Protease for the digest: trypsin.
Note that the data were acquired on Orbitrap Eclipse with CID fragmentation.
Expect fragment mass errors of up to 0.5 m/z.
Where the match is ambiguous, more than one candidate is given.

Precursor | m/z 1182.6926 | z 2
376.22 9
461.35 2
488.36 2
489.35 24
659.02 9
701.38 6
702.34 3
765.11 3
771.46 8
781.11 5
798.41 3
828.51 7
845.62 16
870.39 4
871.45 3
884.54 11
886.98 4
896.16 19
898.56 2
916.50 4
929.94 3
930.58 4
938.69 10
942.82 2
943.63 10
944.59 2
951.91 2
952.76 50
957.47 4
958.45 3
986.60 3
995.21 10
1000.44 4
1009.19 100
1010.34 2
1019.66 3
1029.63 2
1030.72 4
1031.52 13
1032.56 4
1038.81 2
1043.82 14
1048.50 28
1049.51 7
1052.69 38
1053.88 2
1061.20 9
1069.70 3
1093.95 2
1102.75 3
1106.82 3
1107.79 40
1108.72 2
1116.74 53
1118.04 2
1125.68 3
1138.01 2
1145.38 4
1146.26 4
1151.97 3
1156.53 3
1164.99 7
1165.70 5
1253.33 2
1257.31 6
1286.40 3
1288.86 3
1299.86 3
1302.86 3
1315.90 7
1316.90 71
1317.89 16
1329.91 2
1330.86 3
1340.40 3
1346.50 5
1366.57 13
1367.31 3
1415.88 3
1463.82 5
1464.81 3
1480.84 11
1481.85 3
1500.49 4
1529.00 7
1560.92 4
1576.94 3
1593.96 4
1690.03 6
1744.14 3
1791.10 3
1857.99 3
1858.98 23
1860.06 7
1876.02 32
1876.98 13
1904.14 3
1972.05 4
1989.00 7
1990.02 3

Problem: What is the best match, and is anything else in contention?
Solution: [+304.2071]-ALPGQLK[+304.2071]PFETLLSQN
Conf.: confident

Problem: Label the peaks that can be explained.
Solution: 1009.19 is b(13)²⁺, 1316.90 is b(7), 1116.74 is b(15)²⁺, 952.76 is b(12)²⁺, 1107.79 is b(15)-H2O²⁺, 1052.69 is b(14)²⁺, 1876.02 is y(14), 1048.50 is y(9), 489.35 is b(2), 1858.98 is y(14)-NH3, 896.16 is b(11)²⁺, 1317.89 is b(7) M+1, 845.62 is b(10)²⁺, 1043.82 is b(14)-H2O²⁺, 1876.98 is y(14) M+1, 1031.52 is y(9)-NH3, 1480.84 is y(10), 884.54 is b(6), 943.63 is b(12)-H2O²⁺, 995.21 is y(15)²⁺, 938.69 is y(14)²⁺, 376.22 is b(1), 771.46 is b(5), 1860.06 is y(14)-NH3 M+1, 1049.51 is y(9) M+1, 1690.03 is b(10), 1463.82 is y(10)-NH3, 1593.96 is y(11), 1972.05 is y(15)-NH3, 1560.92 is b(9), 1032.56 is y(9)-NH3 M+1, 1481.85 is y(10) M+1, 1904.14 is b(12), 1791.10 is b(11), 1288.86 is a(7), 1857.99 is y(14)-H2O, 1299.86 is b(7)-NH3, 1464.81 is y(10)-NH3 M+1, 1576.94 is y(11)-NH3

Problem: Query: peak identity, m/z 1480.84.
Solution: Identity of m/z 1480.84: y(10) - the last 10 residues (KPFETLLSQN), charge 1+.

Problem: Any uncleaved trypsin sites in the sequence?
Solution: Zero.

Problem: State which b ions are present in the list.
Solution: b1, b2, b5, b6, b7, b9, b10, b11, b12, b13, b14 and b15.